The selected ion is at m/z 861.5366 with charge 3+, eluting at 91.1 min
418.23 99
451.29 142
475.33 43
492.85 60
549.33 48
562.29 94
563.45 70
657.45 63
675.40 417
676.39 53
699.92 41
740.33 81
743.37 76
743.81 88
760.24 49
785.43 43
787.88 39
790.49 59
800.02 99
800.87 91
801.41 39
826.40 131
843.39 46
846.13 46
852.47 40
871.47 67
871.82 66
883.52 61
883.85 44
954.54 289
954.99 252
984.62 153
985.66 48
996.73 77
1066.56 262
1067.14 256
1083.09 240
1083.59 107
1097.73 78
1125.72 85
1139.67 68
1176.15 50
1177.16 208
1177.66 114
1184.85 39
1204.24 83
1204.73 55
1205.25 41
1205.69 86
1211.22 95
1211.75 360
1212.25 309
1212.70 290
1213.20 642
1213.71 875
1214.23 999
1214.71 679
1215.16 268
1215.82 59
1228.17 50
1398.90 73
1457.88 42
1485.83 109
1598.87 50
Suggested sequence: (+304.21)-LGSLPVILSGSEELK(+304.21)K(+304.21), 0.99
Formula: C99[13C]21H207N21[15N]6O33; Monoisotopic mass: 2581.5876 Da; Error: +0.1 ppm; Matched intensity: 29%; Precursor neutral mass: 2581.588 Da
Marked peaks:
675.40 b4
954.54 y12^2
1066.56 b15^2
1083.09 y15^2
984.62 b7
451.29 y1
1485.83 y8
418.23 b1
800.02 y9^2
562.29 b3
743.81 y8^2
1125.72 y4
1097.73 b8
996.73 y3
1398.90 y7
871.47 b6
657.45 b4-18
883.52 y2
676.39 b4 13C
1598.87 y9
985.66 b7 13C
549.33 b8^2
475.33 b2
1457.88 b12
699.92 y7^2
1184.85 b9

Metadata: Source species: Streptomyces formicae. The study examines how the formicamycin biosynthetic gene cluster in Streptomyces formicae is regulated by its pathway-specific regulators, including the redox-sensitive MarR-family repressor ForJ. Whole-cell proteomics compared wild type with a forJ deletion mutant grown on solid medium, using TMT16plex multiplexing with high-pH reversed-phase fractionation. Conditions of this sample: material: whole-cell biomass; medium: SFM agar; time: 5 days growth. Digestion was done with trypsin. Which instrument and fragmentation? Orbitrap Eclipse and CID. Fragment tolerance: 0.5 m/z.